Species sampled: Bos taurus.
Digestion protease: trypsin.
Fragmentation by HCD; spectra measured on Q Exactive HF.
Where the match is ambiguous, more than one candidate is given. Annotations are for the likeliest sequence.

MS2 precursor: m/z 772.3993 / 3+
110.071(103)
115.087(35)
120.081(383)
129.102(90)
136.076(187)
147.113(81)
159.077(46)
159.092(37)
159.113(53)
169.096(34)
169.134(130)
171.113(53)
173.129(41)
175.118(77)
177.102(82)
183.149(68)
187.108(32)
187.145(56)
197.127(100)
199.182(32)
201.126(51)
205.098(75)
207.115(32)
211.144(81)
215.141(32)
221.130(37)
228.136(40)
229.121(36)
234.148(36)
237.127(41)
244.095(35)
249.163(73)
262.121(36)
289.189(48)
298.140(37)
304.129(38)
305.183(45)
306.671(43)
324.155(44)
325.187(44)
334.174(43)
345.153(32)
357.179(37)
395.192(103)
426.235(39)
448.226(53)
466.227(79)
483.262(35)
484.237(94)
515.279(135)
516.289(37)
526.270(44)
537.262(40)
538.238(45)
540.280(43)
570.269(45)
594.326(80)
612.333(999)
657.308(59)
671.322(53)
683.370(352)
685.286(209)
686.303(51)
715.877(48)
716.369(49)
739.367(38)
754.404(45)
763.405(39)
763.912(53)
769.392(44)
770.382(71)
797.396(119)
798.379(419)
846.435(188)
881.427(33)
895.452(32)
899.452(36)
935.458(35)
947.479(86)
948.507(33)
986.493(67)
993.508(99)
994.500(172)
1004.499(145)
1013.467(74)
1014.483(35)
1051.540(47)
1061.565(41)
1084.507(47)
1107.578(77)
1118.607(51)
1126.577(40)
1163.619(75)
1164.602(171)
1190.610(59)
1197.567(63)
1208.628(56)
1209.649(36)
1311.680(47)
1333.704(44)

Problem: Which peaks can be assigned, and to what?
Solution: 147.113 -> y1, 289.189 -> y3, 515.279 -> y5, 612.333 -> y6, 306.671 -> y6^2, 683.370 -> y7, 846.435 -> y8, 947.479 -> y9, 1004.499 -> y10, 229.121 -> b2, 685.286 -> b6, 798.379 -> b7, 448.226 -> b8^2, 994.500 -> b9, 1107.578 -> b10, 1164.602 -> b11, 1311.680 -> b12, 129.102 -> y1-18, 594.326 -> y6-18, 986.493 -> y10-18, 201.126 -> a2, 770.382 -> a7, 159.077 -> internal GT, 169.096 -> internal AP, 169.134 -> internal PV-28, 171.113 -> internal LG, 177.102 -> internal GF-28, 183.149 -> internal IP-28, 197.127 -> internal PV, 205.098 -> internal GF, 211.144 -> internal IP, 262.121 -> internal GFG, 298.140 -> internal PEA, 324.155 -> internal PPE, 395.192 -> internal APPE, 466.227 -> internal PPEAA, 110.071 -> imm H, 120.081 -> imm F, 136.076 -> imm Y

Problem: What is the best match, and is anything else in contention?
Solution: LN[+0.9840]DGHFIPVLGFGTYAPPEAAK
Match probability: 90%

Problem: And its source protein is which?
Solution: NADP-dependent oxidoreductase domain-containing protein (LOC538060, A0ABI0NIP5), residues 10 to 31.

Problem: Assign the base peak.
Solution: Peak m/z 612.333 -> y6: the last 6 residues (PPEAAK), charge 1+.